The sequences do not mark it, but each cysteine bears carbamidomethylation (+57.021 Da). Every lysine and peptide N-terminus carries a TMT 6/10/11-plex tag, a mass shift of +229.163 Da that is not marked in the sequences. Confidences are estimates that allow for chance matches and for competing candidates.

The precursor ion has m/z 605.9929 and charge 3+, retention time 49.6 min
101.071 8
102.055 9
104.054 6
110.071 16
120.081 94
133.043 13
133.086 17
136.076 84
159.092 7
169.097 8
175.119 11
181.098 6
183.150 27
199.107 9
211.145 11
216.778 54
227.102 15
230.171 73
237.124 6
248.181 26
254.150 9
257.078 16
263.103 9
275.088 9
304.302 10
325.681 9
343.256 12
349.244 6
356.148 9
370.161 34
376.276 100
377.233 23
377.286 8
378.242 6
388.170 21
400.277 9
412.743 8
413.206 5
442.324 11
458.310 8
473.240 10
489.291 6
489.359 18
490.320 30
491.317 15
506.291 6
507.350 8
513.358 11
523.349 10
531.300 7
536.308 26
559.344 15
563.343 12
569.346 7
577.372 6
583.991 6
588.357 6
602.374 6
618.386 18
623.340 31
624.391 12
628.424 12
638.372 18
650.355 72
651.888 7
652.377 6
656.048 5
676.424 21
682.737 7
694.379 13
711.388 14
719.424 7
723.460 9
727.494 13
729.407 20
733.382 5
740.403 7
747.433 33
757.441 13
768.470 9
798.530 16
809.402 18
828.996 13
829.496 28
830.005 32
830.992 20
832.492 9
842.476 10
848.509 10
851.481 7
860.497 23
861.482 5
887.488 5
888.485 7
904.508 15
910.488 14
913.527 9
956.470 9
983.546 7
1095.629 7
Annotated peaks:
* 376.276 = y1
* 536.308 = y2
* 623.340 = y3
* 694.379 = y4
* 809.402 = y5
* 956.470 = y6
* 377.233 = b1
* 490.320 = b2
* 650.355 = b3
* 860.497 = b5
* 729.407 = b4-H2O
* 842.476 = b5-H2O
* 349.244 = a1
* 832.492 = a5
* 473.240 = int. PLFD
* 120.081 = Imm-F
* 133.043 = Imm-C(cam)
* 230.171 = intact tag
Proposed sequence: FLCPLFDASCK
Estimated probability: 99%
PTMs: only the fixed ones | Chemical formula: C77[13C]8H132N16[15N]2O21S2 | Monoisotopic mass: 1814.9465 Da | Bond coverage: 9 of 10 | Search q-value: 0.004 | Protein's organism: Rattus norvegicus | Precursor neutral mass: 1814.957 Da | Peptide ends: one end was not made by the enzyme | Stretches of unproven order: P4-L5

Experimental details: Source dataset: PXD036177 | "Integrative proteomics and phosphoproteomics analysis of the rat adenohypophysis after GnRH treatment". Sample: Rattus norvegicus. Experimental condition: material: adenohypophysis; multiplexed conditions: negative control and GnRH (gonadorelin) treated. The protease here was trypsin. The mass spectrometer used was Q Exactive HF, with HCD as the fragmentation method.